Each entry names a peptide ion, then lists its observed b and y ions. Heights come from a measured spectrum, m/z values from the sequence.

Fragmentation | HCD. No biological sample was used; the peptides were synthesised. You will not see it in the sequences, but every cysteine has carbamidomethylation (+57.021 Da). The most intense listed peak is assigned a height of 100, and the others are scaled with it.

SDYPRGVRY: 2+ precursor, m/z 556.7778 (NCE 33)
182.081	6 "y1"
203.066	5 "b2"
325.690	1 "y5²⁺"
338.182	1 "y2"
366.130	2 "b3"
374.217	44 "y6²⁺"
437.251	1 "y3"
455.748	100 "y7²⁺"
466.241	7 "b8²⁺"
494.272	4 "y4"
513.262	1 "y8²⁺"
619.283	1 "b5"
676.305	1 "b6"
775.373	1 "b7"

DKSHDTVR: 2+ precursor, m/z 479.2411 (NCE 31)
175.119	29 "y1"
244.129	14 "b2"
314.164	19 "y5²⁺"
331.161	8 "b3"
357.680	31 "y6²⁺"
375.235	24 "y3"
421.728	40 "y7²⁺"
468.220	3 "b4"
490.262	31 "y4"
583.247	3 "b5"
627.321	47 "y5"
714.353	100 "y6"

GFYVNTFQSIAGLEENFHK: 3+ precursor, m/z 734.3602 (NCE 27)
147.113	11 "y1"
205.097	4 "b2"
284.172	8 "y2"
368.160	3 "b3"
402.188	5 "y6²⁺"
431.240	5 "y3"
458.730	7 "y7²⁺"
467.229	7 "b4"
487.241	23 "y8²⁺"
522.759	36 "y9²⁺"
545.283	11 "y4"
579.301	9 "y10²⁺"
581.272	9 "b5"
622.817	8 "y11²⁺"
674.326	18 "y5"
682.320	13 "b6"
686.846	13 "y12²⁺"
760.381	37 "y13²⁺"
803.368	41 "y6"
810.904	31 "y14²⁺"
829.388	4 "b7"
867.926	60 "y15²⁺"
916.452	16 "y7"
917.460	8 "y16²⁺"
957.446	10 "b8"
973.474	87 "y8"
1044.511	100 "y9"
1157.595	14 "y10"
1244.627	21 "y11"
1372.686	8 "y12"
1519.754	4 "y13"

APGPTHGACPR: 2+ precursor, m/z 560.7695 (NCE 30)
169.097	5 "b2"
349.164	9 "y6²⁺"
448.214	9 "y8²⁺"
476.725	49 "y9²⁺"
525.251	58 "y10²⁺"
560.261	90 "y5"
561.278	100 "b6"
697.320	6 "y6"
895.420	7 "y8"
952.442	10 "y9"

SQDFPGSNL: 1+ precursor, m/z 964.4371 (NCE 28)
216.098	4 "b2"
246.145	1 "y2"
331.125	12 "b3"
333.177	1 "y3"
390.198	1 "y4"
478.193	4 "b4"
487.251	100 "y5"
575.246	2 "b5"
632.267	1 "b6"
634.320	10 "y6"
719.299	3 "b7"
749.346	1 "y7"
833.342	2 "b8"

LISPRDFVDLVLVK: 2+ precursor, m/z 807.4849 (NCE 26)
147.113	32 "y1"
227.175	7 "b2"
246.181	46 "y2"
314.207	2 "b3"
359.265	40 "y3"
458.334	7 "y4"
522.280	13 "b9²⁺"
571.418	44 "y5"
578.822	69 "b10²⁺"
628.356	100 "b11²⁺"
650.885	6 "y11²⁺"
682.388	3 "b6"
684.898	34 "b12²⁺"
694.401	9 "y12²⁺"
734.432	12 "b13²⁺"
928.525	3 "b8"
932.582	3 "y8"
1043.552	62 "b9"
1047.609	2 "y9"
1156.636	32 "b10"
1255.704	63 "b11"
1368.789	52 "b12"
1467.857	28 "b13"

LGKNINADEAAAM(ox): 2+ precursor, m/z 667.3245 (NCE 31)
166.053	100 "y1"
171.113	1 "b2"
237.090	90 "y2"
299.208	3 "b3"
308.127	22 "y3"
379.165	9 "y4"
413.251	8 "b4"
413.725	2 "b8²⁺"
478.246	8 "b9²⁺"
508.207	3 "y5"
513.764	11 "b10²⁺"
526.335	13 "b5"
549.283	4 "b11²⁺"
584.801	1 "b12²⁺"
623.234	2 "y6"
640.378	6 "b6"
694.271	2 "y7"
711.415	8 "b7"
808.314	2 "y8"
826.442	7 "b8"
955.484	5 "b9"
1026.521	11 "b10"
1097.559	16 "b11"
1168.596	12 "b12"
1220.558	1 "y12"

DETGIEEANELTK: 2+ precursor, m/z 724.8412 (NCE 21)
147.113	10 "y1"
245.077	32 "b2"
248.160	15 "y2"
346.124	25 "b3"
361.245	8 "y3"
403.146	33 "b4"
490.287	5 "y4"
516.230	45 "b5"
523.772	2 "y9²⁺"
552.283	3 "y10²⁺"
602.806	89 "y11²⁺"
604.330	14 "y5"
645.273	13 "b6"
667.328	3 "y12²⁺"
675.367	22 "y6"
774.315	8 "b7"
804.410	35 "y7"
845.352	5 "b8"
933.452	100 "y8"
959.395	2 "b9"
1046.536	13 "y9"
1088.438	4 "b10"
1103.558	32 "y10"
1201.522	5 "b11"
1204.606	13 "y11"
1302.570	3 "b12"

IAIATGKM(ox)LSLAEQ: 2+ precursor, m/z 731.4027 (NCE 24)
147.076	100 "y1"
185.128	54 "b2"
276.119	50 "y2"
298.213	47 "b3"
347.156	41 "y3"
369.250	30 "b4"
458.270	3 "b9²⁺"
460.240	14 "y4"
470.297	14 "b5"
501.786	27 "b10²⁺"
527.319	3 "b6"
547.272	18 "y5"
547.282	18 "y10²⁺"
558.328	31 "b11²⁺"
582.800	2 "y11²⁺"
593.847	63 "b12²⁺"
639.342	11 "y12²⁺"
655.414	7 "b7"
658.368	52 "b13²⁺"
660.356	5 "y6"
802.449	10 "b8"
807.392	2 "y7"
915.533	35 "b9"
935.487	4 "y8"
992.508	24 "y9"
1002.565	52 "b10"
1093.556	32 "y10"
1115.649	63 "b11"
1164.593	32 "y11"
1186.686	66 "b12"
1277.677	8 "y12"
1315.729	47 "b13"
1348.714	2 "y13"

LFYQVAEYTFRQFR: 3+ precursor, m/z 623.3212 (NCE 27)
175.119	1 "y1"
261.160	16 "b2"
322.187	1 "y2"
377.211	1 "y5²⁺"
424.223	2 "b3"
427.735	1 "y6²⁺"
450.246	1 "y3"
509.267	3 "y7²⁺"
552.282	1 "b4"
573.788	3 "y8²⁺"
609.307	25 "y9²⁺"
651.350	1 "b5"
658.841	33 "y10²⁺"
722.870	31 "y11²⁺"
804.402	100 "y12²⁺"
877.936	18 "y13²⁺"

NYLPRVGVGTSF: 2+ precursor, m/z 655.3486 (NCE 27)
166.086	8 "y1"
253.118	14 "y2"
278.114	31 "b2"
354.166	1 "y3"
391.198	34 "b3"
411.187	1 "y4"
460.253	4 "y9²⁺"
510.256	1 "y5"
516.795	4 "y10²⁺"
529.293	1 "b10²⁺"
567.277	1 "y6"
644.352	2 "b5"
666.346	1 "y7"
743.420	2 "b6"
800.441	1 "b7"
822.447	2 "y8"
899.510	7 "b8"
919.500	100 "y9"
956.531	4 "b9"
1032.584	26 "y10"
1057.579	9 "b10"
1144.611	4 "b11"
1195.647	1 "y11"

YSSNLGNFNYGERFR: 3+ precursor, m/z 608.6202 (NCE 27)
175.119	1 "y1"
239.648	1 "y3²⁺"
251.103	16 "b2"
322.187	1 "y2"
332.680	1 "y5²⁺"
338.135	1 "b3"
452.178	2 "b4"
471.233	2 "y7²⁺"
478.288	2 "y3"
544.767	6 "y8²⁺"
565.262	3 "b5"
601.789	9 "y9²⁺"
622.283	2 "b6"
630.299	94 "y10²⁺"
664.353	1 "y5"
686.841	28 "y11²⁺"
743.863	24 "y12²⁺"
787.379	100 "y13²⁺"
830.895	62 "y14²⁺"